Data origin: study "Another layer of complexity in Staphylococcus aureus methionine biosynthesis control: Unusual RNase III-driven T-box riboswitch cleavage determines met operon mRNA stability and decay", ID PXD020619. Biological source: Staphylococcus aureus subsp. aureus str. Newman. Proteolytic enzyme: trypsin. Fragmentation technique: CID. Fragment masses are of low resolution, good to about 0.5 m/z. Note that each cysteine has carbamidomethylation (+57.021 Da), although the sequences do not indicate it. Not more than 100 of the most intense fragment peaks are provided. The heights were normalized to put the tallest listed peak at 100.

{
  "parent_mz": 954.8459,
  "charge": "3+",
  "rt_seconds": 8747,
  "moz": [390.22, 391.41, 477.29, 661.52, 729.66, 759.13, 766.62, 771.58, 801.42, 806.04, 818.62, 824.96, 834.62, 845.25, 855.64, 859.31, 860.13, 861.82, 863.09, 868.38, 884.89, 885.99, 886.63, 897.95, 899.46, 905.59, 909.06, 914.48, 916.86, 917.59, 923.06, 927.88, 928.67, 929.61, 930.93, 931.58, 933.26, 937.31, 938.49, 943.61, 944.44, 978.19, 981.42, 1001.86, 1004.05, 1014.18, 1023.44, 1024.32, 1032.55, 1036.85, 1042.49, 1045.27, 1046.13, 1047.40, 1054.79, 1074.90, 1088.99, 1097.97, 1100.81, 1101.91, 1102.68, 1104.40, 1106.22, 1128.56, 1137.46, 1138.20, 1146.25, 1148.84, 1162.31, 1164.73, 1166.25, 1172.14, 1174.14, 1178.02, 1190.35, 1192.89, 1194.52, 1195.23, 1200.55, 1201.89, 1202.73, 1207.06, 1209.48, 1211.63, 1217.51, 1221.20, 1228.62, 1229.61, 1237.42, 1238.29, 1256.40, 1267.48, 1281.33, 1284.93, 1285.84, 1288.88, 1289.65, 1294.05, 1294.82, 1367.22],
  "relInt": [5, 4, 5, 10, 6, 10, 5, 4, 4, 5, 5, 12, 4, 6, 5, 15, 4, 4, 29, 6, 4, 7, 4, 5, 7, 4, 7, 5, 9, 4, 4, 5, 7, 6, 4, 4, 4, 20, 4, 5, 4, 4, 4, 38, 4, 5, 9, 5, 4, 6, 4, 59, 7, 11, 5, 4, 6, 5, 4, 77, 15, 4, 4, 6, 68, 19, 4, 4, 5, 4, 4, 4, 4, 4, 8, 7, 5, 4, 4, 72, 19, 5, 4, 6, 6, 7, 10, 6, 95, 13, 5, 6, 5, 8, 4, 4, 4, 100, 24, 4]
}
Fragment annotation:
759.13	y13 2+
859.31	y15 2+ +AE
1001.86	y18 2+ +DAV
1045.27	y19 2+ +S
1101.91	y20 2+ +L
1137.46	y21 2+ +A
1201.89	y22 2+ +E
1237.42	y23 2+ +A
1294.05	y24 2+ +I
863.09	y24 3+
390.22	b3 +YII
661.52	b6 +AEA
916.86	b17 2+ or y8
Peptide: YIIAEALSDAVAEALDWDKASIKLEK [0.98]
Mods: none
Molecular formula: C130H208N30O42
Error: +3.4 ppm
Share of listed intensity explained: 53%
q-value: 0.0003